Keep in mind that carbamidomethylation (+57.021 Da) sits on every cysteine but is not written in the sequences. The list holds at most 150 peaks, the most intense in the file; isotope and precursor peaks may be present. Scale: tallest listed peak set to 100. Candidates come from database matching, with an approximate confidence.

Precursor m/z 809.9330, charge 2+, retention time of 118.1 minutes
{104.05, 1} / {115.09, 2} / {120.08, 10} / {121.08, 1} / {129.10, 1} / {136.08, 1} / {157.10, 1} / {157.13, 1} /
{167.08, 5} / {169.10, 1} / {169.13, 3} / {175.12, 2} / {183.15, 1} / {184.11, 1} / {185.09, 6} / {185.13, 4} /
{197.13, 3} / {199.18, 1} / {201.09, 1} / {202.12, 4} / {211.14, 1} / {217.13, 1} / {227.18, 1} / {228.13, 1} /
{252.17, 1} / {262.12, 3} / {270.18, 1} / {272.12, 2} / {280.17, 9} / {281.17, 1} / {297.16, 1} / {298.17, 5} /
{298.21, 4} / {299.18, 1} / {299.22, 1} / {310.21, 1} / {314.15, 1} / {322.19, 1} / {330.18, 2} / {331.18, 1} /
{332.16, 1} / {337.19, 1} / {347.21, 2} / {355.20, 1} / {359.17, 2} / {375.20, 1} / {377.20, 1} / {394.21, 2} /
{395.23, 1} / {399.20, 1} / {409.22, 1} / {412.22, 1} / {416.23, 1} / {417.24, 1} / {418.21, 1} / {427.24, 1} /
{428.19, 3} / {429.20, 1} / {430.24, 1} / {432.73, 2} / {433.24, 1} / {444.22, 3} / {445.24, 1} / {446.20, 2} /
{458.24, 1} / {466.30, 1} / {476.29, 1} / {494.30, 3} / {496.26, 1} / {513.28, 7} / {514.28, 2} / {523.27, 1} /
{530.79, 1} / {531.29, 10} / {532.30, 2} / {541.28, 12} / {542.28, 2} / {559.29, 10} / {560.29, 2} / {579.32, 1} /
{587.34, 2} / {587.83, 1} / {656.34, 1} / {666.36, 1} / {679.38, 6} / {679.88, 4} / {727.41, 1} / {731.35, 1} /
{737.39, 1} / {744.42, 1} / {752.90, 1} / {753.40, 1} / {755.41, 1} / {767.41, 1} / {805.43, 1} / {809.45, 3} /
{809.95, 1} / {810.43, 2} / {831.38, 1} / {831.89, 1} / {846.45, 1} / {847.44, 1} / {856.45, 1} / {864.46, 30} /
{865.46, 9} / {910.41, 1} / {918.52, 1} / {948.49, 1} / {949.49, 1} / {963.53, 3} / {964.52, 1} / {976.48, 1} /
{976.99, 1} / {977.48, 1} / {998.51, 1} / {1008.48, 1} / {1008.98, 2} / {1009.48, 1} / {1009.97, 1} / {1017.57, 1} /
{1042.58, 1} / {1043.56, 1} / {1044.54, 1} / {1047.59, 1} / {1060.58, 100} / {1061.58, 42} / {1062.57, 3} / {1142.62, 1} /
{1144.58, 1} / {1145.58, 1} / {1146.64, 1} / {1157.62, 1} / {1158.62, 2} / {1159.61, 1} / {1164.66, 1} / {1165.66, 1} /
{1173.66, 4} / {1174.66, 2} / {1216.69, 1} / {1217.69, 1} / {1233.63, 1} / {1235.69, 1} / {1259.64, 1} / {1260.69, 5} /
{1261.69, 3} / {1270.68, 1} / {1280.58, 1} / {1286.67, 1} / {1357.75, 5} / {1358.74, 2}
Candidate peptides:
1. GGFPSLPVPTSGLSFR (confidence 0.99)
PTMs: none | Molecular formula: C75H115N19O21 | Calculated monoisotopic mass: 1617.8515 Da | Cleavages seen: 13 of 15 | Neutral mass: 1617.851 Da
Annotation: 120.08 (immonium F); 121.08 (immonium F M+1); 157.10 (int(PS-28)); 167.08 (int(PS-18)); 169.13 (int(PV-28)); 175.12 (y1); 183.15 (int(LP-28)); 185.09 (int(PS)); 197.13 (int(PV)); 211.14 (int(LP)); 262.12 (b3); 280.17 (int(PSL-18)); 281.17 (int(PSL-18) M+1); 298.17 (int(PSL)); 299.18 (int(PSL) M+1); 310.21 (int(LPV)); 314.15 (int(FPS-18)); 322.19 (y2); 332.16 (int(FPS)); 359.17 (b4); 395.23 (int(PSLP)); 409.22 (y3); 418.21 (a5); 428.19 (b5-18); 429.20 (b5-18 M+1); 432.73 (y8^2); 433.24 (y8^2 M+1); 446.20 (b5); 494.30 (int(PSLPV)); 530.79 (y10^2); 531.29 (a6); 532.30 (a6 M+1); 541.28 (b6-18); 542.28 (b6-18 M+1); 559.29 (b6); 560.29 (b6 M+1); 579.32 (y5); 587.34 (y11^2); 587.83 (y11^2 M+1); 656.34 (b7); 666.36 (y6); 679.38 (y13^2); 679.88 (y13^2 M+1); 727.41 (a8); 737.39 (b8-18); 752.90 (y14^2); 755.41 (b8); 767.41 (y7); 846.45 (y8-18); 864.46 (y8); 865.46 (y8 M+1); 963.53 (y9); 964.52 (y9 M+1); 1043.56 (y10-17); 1060.58 (y10); 1061.58 (y10 M+1); 1173.66 (y11); 1174.66 (y11 M+1); 1260.69 (y12); 1261.69 (y12 M+1); 1357.75 (y13); 1358.74 (y13 M+1)
Probable co-eluting peptide: AILLPVSAPFHSM[+15.9949]LMAPAADAMR/3 at m/z 809.41, with 185.13 (b2); 298.21 (b3); 377.20 (y3); 731.35 (y7); 1280.58 (y12)

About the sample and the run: Digest: trypsin. How were the spectra acquired? On Orbitrap Exploris 480, using HCD.